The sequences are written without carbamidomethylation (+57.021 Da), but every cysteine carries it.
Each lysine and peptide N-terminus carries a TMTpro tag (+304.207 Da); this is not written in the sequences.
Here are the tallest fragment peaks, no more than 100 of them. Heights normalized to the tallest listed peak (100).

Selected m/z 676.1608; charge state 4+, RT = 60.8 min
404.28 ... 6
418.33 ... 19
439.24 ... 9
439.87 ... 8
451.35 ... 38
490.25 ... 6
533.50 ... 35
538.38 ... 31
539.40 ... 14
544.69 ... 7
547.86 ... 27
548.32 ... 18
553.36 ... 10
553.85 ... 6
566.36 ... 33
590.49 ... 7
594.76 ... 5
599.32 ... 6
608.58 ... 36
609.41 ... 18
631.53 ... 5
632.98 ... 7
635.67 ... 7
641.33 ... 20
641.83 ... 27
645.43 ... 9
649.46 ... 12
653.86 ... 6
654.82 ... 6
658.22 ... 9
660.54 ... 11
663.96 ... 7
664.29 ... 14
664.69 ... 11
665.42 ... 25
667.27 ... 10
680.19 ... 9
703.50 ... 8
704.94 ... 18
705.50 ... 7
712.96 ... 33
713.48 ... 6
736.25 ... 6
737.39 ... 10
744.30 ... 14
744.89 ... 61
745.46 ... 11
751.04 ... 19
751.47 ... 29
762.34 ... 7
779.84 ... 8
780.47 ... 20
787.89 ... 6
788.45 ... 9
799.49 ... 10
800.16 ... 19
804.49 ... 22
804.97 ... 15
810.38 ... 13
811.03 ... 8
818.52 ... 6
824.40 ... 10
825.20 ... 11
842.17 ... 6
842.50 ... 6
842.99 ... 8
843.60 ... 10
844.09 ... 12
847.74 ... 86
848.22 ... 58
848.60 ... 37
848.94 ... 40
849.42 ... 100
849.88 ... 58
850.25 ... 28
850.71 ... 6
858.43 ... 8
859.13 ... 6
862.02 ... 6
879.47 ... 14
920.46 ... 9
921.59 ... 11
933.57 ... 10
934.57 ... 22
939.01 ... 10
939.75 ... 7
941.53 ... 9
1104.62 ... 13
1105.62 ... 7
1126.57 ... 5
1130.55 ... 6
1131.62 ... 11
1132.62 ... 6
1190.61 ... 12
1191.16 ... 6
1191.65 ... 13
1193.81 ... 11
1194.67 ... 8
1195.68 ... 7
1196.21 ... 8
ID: LKEDKAPQVDVDK - 99%
Modifications: only the fixed ones
Formula: C96[13C]28H209N21[15N]8O35
Theoretical neutral mass: 2700.6168 Da
Precursor error: -1.0 ppm
Intensity explained: 25%
Protein: Glycine--tRNA ligase (GARS1, P41250)
Species: Homo sapiens
Order not shown by the fragments: K2-E3, K5-A6
Peaks accounted for: {"b_1": 418.33, "y_1": 451.35, "b_6^3": 533.50, "b_4^2": 547.86, "y_2": 566.36, "b_8^3": 608.58, "y_3": 665.42, "b_11^3": 712.96, "y_4": 780.47, "b_6^2": 799.49, "y_9^2": 804.49, "b_7^2": 848.22, "y_10^2": 862.02, "y_5": 879.47, "y_7": 1104.62, "y_7 iso1": 1105.62}

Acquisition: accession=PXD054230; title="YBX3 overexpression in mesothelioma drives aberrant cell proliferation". The sample derives from Homo sapiens. Digestion: trypsin. These are CID spectra acquired on Orbitrap Fusion Lumos. The fragment scans are low resolution (about ±0.5 m/z).